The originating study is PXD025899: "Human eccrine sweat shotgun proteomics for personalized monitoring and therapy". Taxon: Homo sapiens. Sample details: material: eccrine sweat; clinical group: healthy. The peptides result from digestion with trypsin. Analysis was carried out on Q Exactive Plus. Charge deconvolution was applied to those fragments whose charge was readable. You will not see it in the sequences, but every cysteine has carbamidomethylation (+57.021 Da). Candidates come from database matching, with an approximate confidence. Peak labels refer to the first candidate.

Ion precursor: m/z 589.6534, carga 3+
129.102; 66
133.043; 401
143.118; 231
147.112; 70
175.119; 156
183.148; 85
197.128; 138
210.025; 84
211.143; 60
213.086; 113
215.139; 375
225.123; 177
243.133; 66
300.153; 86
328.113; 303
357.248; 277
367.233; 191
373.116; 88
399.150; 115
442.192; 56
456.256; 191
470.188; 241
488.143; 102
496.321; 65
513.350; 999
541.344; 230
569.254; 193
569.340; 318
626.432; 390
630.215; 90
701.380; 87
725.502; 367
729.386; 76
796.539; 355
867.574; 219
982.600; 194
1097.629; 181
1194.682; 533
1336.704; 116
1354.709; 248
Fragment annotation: no ion series assigned
Call: not identified
Precursor neutral mass: 1765.938 Da